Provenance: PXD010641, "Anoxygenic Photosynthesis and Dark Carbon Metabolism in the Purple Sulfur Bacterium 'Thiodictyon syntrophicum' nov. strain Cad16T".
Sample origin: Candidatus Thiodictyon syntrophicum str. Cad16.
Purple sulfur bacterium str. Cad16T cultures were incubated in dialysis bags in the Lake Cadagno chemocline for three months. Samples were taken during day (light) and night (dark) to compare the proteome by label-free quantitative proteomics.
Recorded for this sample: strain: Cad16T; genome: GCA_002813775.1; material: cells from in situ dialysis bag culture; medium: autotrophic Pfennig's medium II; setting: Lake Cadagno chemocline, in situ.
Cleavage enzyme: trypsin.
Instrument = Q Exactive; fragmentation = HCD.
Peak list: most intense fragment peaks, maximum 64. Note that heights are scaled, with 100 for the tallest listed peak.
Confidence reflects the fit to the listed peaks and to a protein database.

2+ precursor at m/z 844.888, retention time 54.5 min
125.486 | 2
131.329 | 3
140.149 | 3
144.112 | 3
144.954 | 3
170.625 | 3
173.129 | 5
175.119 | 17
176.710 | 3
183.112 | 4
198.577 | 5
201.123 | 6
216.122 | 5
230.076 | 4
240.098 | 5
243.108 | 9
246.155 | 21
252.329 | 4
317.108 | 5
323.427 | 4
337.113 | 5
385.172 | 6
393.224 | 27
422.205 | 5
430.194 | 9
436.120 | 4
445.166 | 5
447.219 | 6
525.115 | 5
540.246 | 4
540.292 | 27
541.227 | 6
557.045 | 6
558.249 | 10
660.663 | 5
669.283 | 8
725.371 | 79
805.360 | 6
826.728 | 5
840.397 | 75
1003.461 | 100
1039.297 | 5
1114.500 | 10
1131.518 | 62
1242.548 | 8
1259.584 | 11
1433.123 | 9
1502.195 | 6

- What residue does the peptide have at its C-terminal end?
  R, arginine.

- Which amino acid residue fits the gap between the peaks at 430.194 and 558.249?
  Observed difference: 128.055. Matching residue: glutamine (Q). Residue mass: 128.059.

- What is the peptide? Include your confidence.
  * LSDNQQYDGQFFAR - 99%

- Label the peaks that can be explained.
  m/z 173.129: a2
m/z 175.119: y1
m/z 183.112: b2-H2O
m/z 201.123: b2
m/z 230.076: DN internal
m/z 243.108: NQ internal
m/z 246.155: y2
m/z 317.108: SDN internal
m/z 393.224: y3
m/z 430.194: b4
m/z 445.166: SDNQ internal
m/z 540.292: y4
m/z 541.227: b5-NH3
m/z 558.249: b5
m/z 669.283: b6-NH3
m/z 725.371: y6
m/z 840.397: y7
m/z 1003.461: y8
m/z 1114.500: y9-NH3
m/z 1131.518: y9
m/z 1242.548: y10-NH3
m/z 1259.584: y10